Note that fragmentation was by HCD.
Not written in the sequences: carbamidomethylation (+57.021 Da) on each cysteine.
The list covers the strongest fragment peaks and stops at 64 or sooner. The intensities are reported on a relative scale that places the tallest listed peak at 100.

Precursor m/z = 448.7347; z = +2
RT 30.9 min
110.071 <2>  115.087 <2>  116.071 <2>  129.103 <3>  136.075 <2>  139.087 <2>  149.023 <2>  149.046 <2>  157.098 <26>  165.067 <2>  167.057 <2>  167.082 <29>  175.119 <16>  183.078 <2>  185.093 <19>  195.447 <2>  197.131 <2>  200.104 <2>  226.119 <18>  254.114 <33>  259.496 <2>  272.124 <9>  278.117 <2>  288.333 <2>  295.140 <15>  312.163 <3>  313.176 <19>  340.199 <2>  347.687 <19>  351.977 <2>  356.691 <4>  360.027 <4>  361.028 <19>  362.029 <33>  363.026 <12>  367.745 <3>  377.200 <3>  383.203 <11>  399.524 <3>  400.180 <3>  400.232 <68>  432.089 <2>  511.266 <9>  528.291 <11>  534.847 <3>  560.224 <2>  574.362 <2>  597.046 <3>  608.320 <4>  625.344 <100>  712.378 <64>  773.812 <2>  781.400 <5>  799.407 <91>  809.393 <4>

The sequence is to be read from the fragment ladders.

The neutral mass of the precursor (m/z 448.7347, 2+) is 895.455 Da.

The y series goes from the C-terminus, and its starting value is water plus a proton (19.018):
y1 175.119: +156.101 = R
y3 400.232: +225.113 = maybe P + Q; order not shown
y4 528.291: +128.059 = Q
y5 625.344: +97.053 = P
y6 712.378: +87.034 = S
y7 799.407: +87.029 = S
Difference between MH+ and the last y ion: 97.06 = P

b ladder, read from the N-terminal end, beginning with a proton (1.007):
b2 185.093: +184.086 = maybe P + S; order not shown
b3 272.124: +87.031 = S

Combined: PSSPQ[225.113]R. These steps give only the mass of each gap.

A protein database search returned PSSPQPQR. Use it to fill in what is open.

225.113 = PQ (calculated 225.111)
Its calculated mass is 895.451 Da, and the precursor gives 895.455.

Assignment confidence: 99%
Fragment ions: 175.119 (y1), 400.232 (y3), 528.291 (y4), 625.344 (y5), 313.176 (y5 2+), 712.378 (y6), 356.691 (y6 2+), 799.407 (y7), 185.093 (b2), 272.124 (b3), 383.203 (y3-NH3), 511.266 (y4-NH3), 608.320 (y5-NH3), 347.687 (y6-H2O 2+), 781.400 (y7-H2O), 167.082 (b2-H2O), 254.114 (b3-H2O), 157.098 (a2), 226.119 (int PQ)